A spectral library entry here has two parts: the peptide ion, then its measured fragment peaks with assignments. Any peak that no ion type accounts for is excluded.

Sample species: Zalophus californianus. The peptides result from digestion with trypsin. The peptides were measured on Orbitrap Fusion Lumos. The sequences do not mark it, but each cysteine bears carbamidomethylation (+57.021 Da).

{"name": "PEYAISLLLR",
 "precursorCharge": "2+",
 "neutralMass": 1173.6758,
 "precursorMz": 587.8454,
 "peak_mz": [102.055, 112.087, 136.076, 158.093, 173.129, 175.120, 183.114, 199.109, 199.181, 201.124, 207.114, 227.104, 227.176, 235.109, 254.151, 265.120, 271.178, 272.162, 288.204, 293.115, 296.198, 314.209, 346.141, 348.193, 364.152, 384.263, 385.249, 390.168, 401.289, 427.294, 433.209, 435.226, 461.205, 497.347, 514.374, 584.381, 601.406, 696.478, 714.491, 767.518, 768.509, 785.527, 930.581, 931.571, 948.591, 1059.622, 1077.633],
 "rel": [2, 2, 15, 5, 3, 31, 2, 81, 4, 8, 4, 78, 4, 7, 2, 5, 9, 3, 5, 3, 5, 9, 2, 2, 3, 7, 3, 22, 5, 3, 4, 4, 10, 2, 8, 2, 47, 2, 39, 2, 1, 54, 3, 3, 100, 8, 51],
 "assignment": ["immonium E", "immonium R-NH3", "immonium Y", "y1-NH3", "internal IS-CO", "y1", "internal IS-H2O", "a2", "internal LL-CO", "internal IS", "internal YA-CO", "b2", "internal LL", "internal YA", "internal AIS-H2O", "internal EY-CO", "y2-NH3", "internal AIS", "y2", "internal EY", "internal ISL-H2O", "internal ISL", "internal EYA-H2O", "internal YAI", "internal EYA", "y3-NH3", "internal AISL", "b3", "y3", "internal ISLL", "a4", "internal YAIS", "b4", "y4-NH3", "y4", "y5-NH3", "y5", "y6-H2O", "y6", "y7-H2O", "y7-NH3", "y7", "y8-H2O", "y8-NH3", "y8", "y9-H2O", "y9"]}
Certainty: 99%

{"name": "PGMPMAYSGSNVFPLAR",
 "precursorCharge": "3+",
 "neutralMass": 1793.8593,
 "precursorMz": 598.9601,
 "peak_mz": [120.081, 136.076, 155.082, 175.120, 228.652, 286.124, 300.139, 359.243, 439.270, 456.296, 463.201, 514.218, 585.256, 603.365, 702.434, 748.319, 816.477, 960.533, 1047.563, 1093.447],
 "rel": [57, 47, 14, 24, 15, 11, 14, 7, 9, 100, 10, 13, 28, 77, 19, 12, 10, 9, 10, 11],
 "assignment": ["immonium F", "immonium Y", "b2", "y1", "y4 2+", "b3", "internal PMA", "y3", "y4-NH3", "y4", "internal PMAY", "b5", "b6", "y5", "y6", "b7", "y7", "y9", "y10", "b11"]}
Certainty: 99%

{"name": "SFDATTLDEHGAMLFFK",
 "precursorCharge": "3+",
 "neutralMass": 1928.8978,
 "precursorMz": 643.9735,
 "peak_mz": [110.071, 120.081, 129.102, 130.087, 147.113, 159.077, 187.072, 187.145, 207.114, 215.140, 235.109, 263.104, 267.111, 270.111, 288.122, 294.184, 330.171, 350.138, 441.253, 475.753, 554.340, 597.791, 654.333, 654.838, 685.383, 704.860, 755.375, 790.901, 791.407, 813.443, 848.419, 883.396, 950.504, 1079.551, 1194.582, 1307.662, 1408.719],
 "rel": [11, 68, 13, 7, 15, 5, 6, 4, 100, 3, 16, 6, 4, 3, 3, 16, 2, 11, 6, 2, 2, 3, 3, 4, 2, 4, 5, 2, 3, 13, 3, 2, 9, 4, 9, 5, 3],
 "assignment": ["immonium H", "immonium F", "y1-H2O", "y1-NH3", "y1", "internal DA-CO", "internal DA", "internal TL-CO", "a2", "internal TL", "b2", "internal FD", "internal EH", "internal DAT-H2O", "internal DAT", "y2", "internal TLD", "b3", "y3", "y8 2+", "y4", "y10 2+", "y11 2+", "y11 2+ isotope", "y5", "y12 2+", "y13 2+", "y14 2+", "y14 2+ isotope", "y7", "y15 2+", "b16-H2O 2+", "y8", "y9", "y10", "y11", "y12"]}
Certainty: 99%

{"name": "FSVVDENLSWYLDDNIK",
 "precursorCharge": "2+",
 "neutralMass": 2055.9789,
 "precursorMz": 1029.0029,
 "peak_mz": [120.081, 129.102, 130.086, 136.076, 147.113, 159.092, 207.113, 217.098, 235.109, 316.167, 334.176, 345.105, 359.122, 374.242, 437.184, 458.191, 472.207, 489.269, 604.296, 717.381, 880.445, 1066.527, 1153.560, 1266.643, 1267.650, 1380.681, 1509.730, 1624.762],
 "rel": [100, 59, 16, 86, 28, 29, 31, 50, 56, 98, 23, 44, 22, 27, 17, 25, 20, 47, 52, 46, 59, 32, 57, 16, 19, 21, 17, 15],
 "assignment": ["immonium F", "y1-H2O", "y1-NH3", "immonium Y", "y1", "immonium W", "a2", "b2-H2O", "b2", "b3-H2O", "b3", "internal DDN", "internal DEN", "y3", "internal SWY", "internal VDEN", "internal DENL", "y4", "y5", "y6", "y7", "y8", "y9", "y10", "y10 isotope", "y11", "y12", "y13"]}
Certainty: 90%

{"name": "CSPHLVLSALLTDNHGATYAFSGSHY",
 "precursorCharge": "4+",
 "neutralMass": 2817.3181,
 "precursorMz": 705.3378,
 "peak_mz": [110.071, 120.081, 133.043, 136.076, 159.076, 173.129, 183.113, 201.124, 215.139, 220.076, 225.098, 235.118, 248.070, 252.111, 254.152, 272.162, 282.120, 298.137, 301.130, 319.141, 347.672, 369.152, 406.175, 438.724, 447.273, 447.731, 454.191, 463.196, 468.187, 474.241, 482.183, 532.214, 550.229, 567.273, 595.268, 647.386, 649.291, 666.345, 679.286, 694.337, 697.297, 768.334, 805.347, 805.843, 807.419, 814.346, 858.437, 861.883, 862.387, 870.889, 876.442, 894.454, 927.437, 931.401, 935.477, 947.482, 965.491, 1032.448, 1078.572, 1103.477, 1160.508, 1297.575],
 "rel": [100, 89, 17, 87, 10, 12, 10, 16, 8, 10, 14, 20, 12, 8, 8, 11, 7, 15, 12, 78, 14, 14, 17, 31, 9, 13, 7, 36, 9, 14, 42, 9, 69, 26, 68, 7, 12, 13, 13, 79, 66, 37, 9, 16, 38, 38, 7, 9, 15, 29, 34, 32, 12, 29, 20, 55, 52, 17, 26, 14, 36, 11],
 "assignment": ["immonium H", "immonium F", "a1", "immonium Y", "internal SA", "internal LS-CO", "internal LS-H2O", "internal LS", "internal LT", "a2", "internal SH", "internal PH", "b2", "internal NH", "internal LSA-H2O", "internal LSA", "internal GSH", "b5 2+", "y2-H2O", "y2", "b6 2+", "internal SGSH", "y3", "b8-H2O 2+", "internal PHLV", "b8 2+", "a4", "y4", "internal TDNH", "b9-H2O 2+", "b4", "y5-H2O", "y5", "a5", "b5", "internal PHLVLS", "y12 2+", "a6", "y6-H2O", "b6", "y6", "y7", "y15-H2O 2+", "y15-H2O 2+ isotope", "b7", "y15 2+", "b16 2+", "y16-H2O 2+", "y16-H2O 2+ isotope", "y16 2+", "b8-H2O", "b8", "y17 2+", "y8", "b18-H2O 2+", "b9-H2O", "b9", "y9", "b10", "y10", "y11", "y12"]}
Certainty: 99%